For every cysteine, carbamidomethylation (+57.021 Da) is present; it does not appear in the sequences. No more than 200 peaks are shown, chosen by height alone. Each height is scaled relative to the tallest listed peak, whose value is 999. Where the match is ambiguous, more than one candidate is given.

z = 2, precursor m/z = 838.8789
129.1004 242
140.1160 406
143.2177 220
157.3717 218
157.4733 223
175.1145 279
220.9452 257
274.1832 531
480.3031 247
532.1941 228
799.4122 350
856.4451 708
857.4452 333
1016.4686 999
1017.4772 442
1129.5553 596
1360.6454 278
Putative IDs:
1) SDNSGSLCGPVVDDVR: probable, 90%
Mods: only the fixed ones
Elemental formula: C66H109N21O28S
Theoretical neutral mass: 1675.7472 Da
Error: -2.3 ppm
Share of listed intensity explained: 69%
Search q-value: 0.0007
Measured neutral mass: 1675.743 Da
Peak labels: 1016.4686: y9 | 856.4451: y8 | 1129.5553: y10 | 274.1832: y2 | 1017.4772: y9 M+1 | 799.4122: y7 | 857.4452: y8 M+1 | 175.1145: y1 | 1360.6454: y13

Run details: Sample conditions: organism: Nicotiana benthamiana. Cleaved with trypsin. Fragmentation was carried out by HCD, with Orbitrap Exploris 480 as the instrument.